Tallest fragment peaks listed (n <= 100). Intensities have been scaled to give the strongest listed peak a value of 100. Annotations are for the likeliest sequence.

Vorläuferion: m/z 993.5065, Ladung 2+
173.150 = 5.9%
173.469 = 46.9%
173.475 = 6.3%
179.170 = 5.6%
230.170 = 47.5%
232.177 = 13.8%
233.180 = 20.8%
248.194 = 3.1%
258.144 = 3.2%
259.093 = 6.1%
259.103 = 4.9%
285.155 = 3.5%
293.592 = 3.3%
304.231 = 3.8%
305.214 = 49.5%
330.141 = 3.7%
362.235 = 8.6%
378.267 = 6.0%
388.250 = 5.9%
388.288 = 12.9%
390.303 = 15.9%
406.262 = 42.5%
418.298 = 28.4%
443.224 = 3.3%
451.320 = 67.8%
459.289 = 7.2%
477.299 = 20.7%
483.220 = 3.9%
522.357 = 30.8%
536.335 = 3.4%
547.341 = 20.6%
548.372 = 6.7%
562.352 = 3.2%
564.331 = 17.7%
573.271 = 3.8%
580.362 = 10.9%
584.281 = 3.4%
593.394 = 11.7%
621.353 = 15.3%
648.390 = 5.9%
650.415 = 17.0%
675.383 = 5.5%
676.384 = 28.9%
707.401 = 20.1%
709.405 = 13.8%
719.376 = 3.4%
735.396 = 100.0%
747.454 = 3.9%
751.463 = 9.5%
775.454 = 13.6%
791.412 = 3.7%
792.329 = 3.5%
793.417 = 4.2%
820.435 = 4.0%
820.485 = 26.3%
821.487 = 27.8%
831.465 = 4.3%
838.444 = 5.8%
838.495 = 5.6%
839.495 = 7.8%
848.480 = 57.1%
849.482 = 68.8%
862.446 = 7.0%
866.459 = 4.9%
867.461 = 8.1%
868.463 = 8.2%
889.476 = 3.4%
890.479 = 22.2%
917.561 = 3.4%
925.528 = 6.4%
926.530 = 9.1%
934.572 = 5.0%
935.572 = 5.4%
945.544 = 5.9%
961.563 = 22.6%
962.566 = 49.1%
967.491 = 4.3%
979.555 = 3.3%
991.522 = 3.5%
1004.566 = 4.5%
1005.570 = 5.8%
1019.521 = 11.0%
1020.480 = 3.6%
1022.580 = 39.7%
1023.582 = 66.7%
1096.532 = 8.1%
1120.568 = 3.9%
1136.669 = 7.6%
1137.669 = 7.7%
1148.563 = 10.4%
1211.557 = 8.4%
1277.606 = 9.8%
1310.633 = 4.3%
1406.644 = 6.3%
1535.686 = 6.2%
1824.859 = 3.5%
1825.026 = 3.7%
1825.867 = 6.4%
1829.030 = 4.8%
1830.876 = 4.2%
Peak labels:
  451.32 y1 +K(itraq8)
  580.36 y2 +E
  709.41 y3 +E
  838.44 y4 +E
  967.49 y5 +E
  1096.53 y6 +E
  1211.56 y7 +D
  1310.63 y8 +V
  418.30 b1 +(itraq8)-L
  547.34 b2 +E
  676.38 b3 +E
  775.45 b4 +V
  890.48 b5 +D
  1019.52 b6 +E
  1148.56 b7 +E
  1277.61 b8 +E
  1406.64 b9 +E
  1535.69 b10 +E
  562.35 y2-H2O
  820.44 y4-H2O
  390.30 a1
  648.39 a3
  747.45 a4
  991.52 a6
  1120.57 a7
  305.21 cleaved tag
ID: (itraq8)-LEEVDEEEEEK(itraq8)
Estimated confidence: 99%
Could also be: none in contention
Elemental formula: C70[13C]14H136N18[15N]2O34; Theoretical neutral mass: 1984.9938 Da; Error: +2.3 ppm; Protein match: ATP-dependent molecular chaperone HSC82 (HSC82, P15108); Protein positions: 239-249; Protein's organism: Saccharomyces cerevisiae; Order taken from the database: none

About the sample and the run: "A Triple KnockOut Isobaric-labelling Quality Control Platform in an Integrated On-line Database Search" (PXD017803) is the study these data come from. The sample was obtained from Saccharomyces cerevisiae. The study presents a quality control platform for isobaric-tag (TMTpro) quantification built on a Triple Knock-Out yeast digest standard, in which knockout channels reveal ratio compression from ion interference. Labelled standard digests are acquired with different acquisition methods to compare interference and instrument performance. Digested with trypsin. The fragments were produced by HCD.